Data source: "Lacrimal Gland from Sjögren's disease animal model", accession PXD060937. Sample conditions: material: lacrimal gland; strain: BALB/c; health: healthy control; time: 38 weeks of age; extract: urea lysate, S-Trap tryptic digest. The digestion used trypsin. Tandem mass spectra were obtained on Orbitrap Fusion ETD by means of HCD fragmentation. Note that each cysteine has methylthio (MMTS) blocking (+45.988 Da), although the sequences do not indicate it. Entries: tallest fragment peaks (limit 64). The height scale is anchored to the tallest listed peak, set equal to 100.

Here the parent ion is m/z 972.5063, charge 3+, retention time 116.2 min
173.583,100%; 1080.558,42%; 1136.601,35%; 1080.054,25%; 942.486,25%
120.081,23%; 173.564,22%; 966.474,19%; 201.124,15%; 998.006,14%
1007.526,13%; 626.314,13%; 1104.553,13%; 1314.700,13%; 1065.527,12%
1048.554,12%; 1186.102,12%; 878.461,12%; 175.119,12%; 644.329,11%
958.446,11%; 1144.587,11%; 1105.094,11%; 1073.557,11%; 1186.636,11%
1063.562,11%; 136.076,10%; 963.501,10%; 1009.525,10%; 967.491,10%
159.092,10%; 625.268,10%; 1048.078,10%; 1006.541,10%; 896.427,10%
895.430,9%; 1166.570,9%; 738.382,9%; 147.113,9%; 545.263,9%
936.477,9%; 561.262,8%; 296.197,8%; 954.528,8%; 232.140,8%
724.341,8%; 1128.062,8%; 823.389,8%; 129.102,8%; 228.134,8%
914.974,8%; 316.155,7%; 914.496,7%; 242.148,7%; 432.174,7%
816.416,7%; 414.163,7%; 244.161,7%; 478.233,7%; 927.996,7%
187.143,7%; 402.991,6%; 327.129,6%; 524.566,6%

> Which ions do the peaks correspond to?
y21++ M+1 = 1080.558; y22++ = 1136.601; y21++ = 1080.054; y19++ = 942.486; imm. F = 120.081; b2 = 201.124; y20-NH3++ = 998.006; b6-H2O = 626.314; y12 = 1314.700; y17++ = 878.461; b6 = 644.329; y10 = 1144.587; y9 = 1073.557; y5 = 625.268; y1 = 147.113; b5 = 545.263; y8 = 936.477; y6 = 724.341; y22-NH3++ = 1128.062; y7 = 823.389; y1-H2O = 129.102; b3 = 316.155; internal ALG = 242.148; internal SDQT = 432.174; y4 = 478.233

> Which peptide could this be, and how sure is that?
1. LSDQTVLFQGAGEAALGIAHLVVM[Oxidation]AMEK (probable, 95%)
2. LSDQTVLFQGAGEAALGIAHLVVMAM[Oxidation]EK (unlikely, 5%)

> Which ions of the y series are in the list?
y1, y4, y5, y6, y7, y8, y9, y10, y12, y17, y19, y21 and y22.

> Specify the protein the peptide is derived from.
NADP-dependent malic enzyme (Me1, P06801), residues 292 to 319.